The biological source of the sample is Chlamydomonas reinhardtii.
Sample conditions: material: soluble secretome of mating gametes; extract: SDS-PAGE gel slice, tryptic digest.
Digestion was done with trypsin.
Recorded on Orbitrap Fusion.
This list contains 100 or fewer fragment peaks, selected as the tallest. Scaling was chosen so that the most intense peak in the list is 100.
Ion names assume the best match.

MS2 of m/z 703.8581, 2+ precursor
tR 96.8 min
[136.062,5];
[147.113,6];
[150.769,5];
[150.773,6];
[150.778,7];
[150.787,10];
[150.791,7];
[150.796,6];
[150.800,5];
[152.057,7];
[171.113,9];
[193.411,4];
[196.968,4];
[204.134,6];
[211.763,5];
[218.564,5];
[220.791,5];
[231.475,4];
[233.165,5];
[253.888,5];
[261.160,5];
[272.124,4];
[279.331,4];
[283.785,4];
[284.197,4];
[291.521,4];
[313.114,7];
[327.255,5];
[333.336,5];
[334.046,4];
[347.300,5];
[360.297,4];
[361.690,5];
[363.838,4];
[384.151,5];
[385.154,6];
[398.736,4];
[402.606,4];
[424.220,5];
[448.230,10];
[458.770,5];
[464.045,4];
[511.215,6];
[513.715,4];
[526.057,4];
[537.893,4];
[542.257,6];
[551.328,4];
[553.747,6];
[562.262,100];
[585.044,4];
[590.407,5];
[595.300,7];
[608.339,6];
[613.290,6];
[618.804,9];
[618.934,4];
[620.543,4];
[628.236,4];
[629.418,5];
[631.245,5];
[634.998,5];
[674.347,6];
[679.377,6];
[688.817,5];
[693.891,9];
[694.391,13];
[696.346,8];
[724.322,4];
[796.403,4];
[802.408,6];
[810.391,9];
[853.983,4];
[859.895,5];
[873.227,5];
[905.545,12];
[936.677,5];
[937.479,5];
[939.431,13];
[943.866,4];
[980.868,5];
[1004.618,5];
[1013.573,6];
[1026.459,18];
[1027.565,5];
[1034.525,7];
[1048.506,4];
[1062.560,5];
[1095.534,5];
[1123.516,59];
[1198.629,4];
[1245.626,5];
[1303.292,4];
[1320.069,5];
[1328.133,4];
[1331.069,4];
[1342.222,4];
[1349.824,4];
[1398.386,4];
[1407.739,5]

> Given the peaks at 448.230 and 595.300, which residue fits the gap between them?
gap=147.070; residue=phenylalanine (F); residue mass=147.068

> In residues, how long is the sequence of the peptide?
Length: 12 residues.

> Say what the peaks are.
{"b2+": 171.113, "b3+": 284.197, "y3+": 448.230, "y9-NH3++": 553.747, "y9++": 562.262, "y4+": 595.300, "y10++": 618.804, "y5+": 696.346, "y6+": 810.391, "y7+": 939.431, "y8+": 1026.459, "y9+": 1123.516}

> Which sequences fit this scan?
LGLPSENTFWSR
Confidence: firm
Close rivals: none in contention

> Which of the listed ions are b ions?
b2 and b3.

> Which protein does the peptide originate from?
Thioredoxin reductase (CHLRE_01g054150v5, A0A2K3E888), residues 179 to 190.